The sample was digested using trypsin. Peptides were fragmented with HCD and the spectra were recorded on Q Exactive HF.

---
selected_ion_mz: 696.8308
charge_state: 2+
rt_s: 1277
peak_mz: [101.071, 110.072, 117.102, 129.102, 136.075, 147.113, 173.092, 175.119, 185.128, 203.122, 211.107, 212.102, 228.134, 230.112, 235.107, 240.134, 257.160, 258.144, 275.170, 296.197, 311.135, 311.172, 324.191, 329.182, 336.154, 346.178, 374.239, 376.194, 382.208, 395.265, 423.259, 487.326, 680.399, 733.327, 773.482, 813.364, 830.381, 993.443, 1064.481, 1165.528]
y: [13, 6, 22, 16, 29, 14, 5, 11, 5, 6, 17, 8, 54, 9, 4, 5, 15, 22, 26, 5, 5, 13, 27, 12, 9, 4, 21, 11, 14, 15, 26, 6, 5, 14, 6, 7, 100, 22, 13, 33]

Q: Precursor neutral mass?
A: 1391.647 Da. Working: subtract the proton mass 1.00728 from the m/z, then multiply by 2.

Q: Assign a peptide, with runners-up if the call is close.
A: VQTAYPPMEGSGR [very strong]

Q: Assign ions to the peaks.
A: Imm-Q = 101.071, Imm-Y = 136.075, internal TA = 173.092, y(1) = 175.119, b(2)-NH3 = 211.107, internal QT-H2O = 212.102, b(2) = 228.134, internal QT = 230.112, internal AY = 235.107, b(3)-H2O = 311.172, b(3) = 329.182, internal TAY = 336.154, y(4) = 376.194, b(4)-H2O = 382.208, y(7) = 733.327, y(8) = 830.381, y(9) = 993.443, y(10) = 1064.481, y(11) = 1165.528

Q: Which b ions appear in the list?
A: b2 and b3.